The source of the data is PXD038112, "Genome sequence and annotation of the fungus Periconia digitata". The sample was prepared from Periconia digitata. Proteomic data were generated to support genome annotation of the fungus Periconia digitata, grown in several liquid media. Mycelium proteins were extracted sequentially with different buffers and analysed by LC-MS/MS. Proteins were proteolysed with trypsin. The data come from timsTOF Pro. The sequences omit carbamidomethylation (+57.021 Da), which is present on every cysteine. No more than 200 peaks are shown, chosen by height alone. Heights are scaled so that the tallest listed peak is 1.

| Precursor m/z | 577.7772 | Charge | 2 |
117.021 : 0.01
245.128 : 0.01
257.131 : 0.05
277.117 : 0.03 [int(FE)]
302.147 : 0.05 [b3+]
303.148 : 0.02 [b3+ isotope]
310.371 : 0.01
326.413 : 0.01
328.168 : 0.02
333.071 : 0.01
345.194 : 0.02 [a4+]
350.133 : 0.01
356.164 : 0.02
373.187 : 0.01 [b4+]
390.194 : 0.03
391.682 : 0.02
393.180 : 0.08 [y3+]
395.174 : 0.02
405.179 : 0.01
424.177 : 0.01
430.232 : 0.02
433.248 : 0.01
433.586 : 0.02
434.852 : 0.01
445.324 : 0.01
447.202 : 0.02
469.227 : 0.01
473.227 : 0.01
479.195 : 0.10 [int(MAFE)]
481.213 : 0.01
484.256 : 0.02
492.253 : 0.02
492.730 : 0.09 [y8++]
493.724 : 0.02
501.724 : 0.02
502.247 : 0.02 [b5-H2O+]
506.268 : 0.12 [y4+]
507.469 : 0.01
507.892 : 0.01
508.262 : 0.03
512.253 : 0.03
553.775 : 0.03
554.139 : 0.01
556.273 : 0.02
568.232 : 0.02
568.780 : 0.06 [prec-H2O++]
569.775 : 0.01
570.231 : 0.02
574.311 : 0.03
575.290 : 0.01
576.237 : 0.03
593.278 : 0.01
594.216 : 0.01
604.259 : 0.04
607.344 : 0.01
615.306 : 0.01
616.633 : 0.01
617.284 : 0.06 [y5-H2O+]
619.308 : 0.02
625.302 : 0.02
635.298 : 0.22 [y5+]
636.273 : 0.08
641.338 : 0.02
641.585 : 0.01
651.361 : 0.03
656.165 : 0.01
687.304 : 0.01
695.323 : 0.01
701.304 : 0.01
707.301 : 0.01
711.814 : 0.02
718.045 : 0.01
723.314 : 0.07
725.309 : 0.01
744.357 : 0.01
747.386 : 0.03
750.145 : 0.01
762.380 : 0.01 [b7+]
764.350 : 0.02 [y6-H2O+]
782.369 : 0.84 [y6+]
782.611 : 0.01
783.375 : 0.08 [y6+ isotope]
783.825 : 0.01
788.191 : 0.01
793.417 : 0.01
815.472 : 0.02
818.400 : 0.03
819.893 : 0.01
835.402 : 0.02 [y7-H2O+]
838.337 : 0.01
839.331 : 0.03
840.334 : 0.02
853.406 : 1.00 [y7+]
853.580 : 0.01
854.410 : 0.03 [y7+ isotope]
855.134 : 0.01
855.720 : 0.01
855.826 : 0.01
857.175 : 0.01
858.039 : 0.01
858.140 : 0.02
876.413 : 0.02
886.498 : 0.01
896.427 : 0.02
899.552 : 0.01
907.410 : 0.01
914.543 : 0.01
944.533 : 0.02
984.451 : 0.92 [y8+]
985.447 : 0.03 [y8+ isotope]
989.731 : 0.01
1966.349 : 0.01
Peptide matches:
1. GLMAFEIMDK: secure, 99%
Monoisotopic mass: 1153.5512 Da
Precursor error: -9.8 ppm
Backbone bonds with an ion: 6 of 9
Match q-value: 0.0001
Organism: Periconia digitata
Order not shown by the fragments: G1-L2, M8-K10